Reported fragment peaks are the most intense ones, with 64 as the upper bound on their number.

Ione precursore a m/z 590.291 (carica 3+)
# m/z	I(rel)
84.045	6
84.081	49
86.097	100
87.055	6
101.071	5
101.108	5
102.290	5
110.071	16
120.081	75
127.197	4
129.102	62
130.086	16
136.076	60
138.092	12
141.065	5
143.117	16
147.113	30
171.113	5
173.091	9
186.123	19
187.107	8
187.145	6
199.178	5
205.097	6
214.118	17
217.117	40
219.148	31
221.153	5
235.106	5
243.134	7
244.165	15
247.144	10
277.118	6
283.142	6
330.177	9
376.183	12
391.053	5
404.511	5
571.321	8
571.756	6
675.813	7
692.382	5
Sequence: KGGSQINLNHQSEDNK (90%)
PTMs: none
Formula: C71H117N25O28
Matched intensity: 47%
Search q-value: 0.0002
Source protein: TonB-linked outer membrane protein, SusC/RagA family (SAMN05444388_106196, A0A1M5Q6G4)
Precursor neutral mass: 1767.851 Da
Order not shown by the fragments: K1-G2, G3-S4, Q5-I6, N7-E13, D14-N15
Ion assignments: {"immonium E-H2O": 84.045, "immonium K-NH3": 84.081, "immonium L/I": 86.097, "immonium N": 87.055, "immonium Q": 101.071, "a1": 101.108, "immonium H": 110.071, "y1-H2O": 129.102, "y1-NH3": 130.086, "y1": 147.113, "b2": 186.123, "b4": 330.177, "y3": 376.183, "b6": 571.321}

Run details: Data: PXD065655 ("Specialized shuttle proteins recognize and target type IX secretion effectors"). The sample was sourced from Flavobacterium johnsoniae. Sample details: strain: CJ1827 (streptomycin-resistant derivative of ATCC 17061); material: cell lysate; medium: Casitone Yeast Extract (CYE); extract: anti-GFP co-immunoprecipitation after DSSO cross-linking. Protease used: trypsin. For these measurements the instrument was Q Exactive Plus. Fragment m/z values are singly charged equivalents where a charge could be assigned, and as recorded otherwise.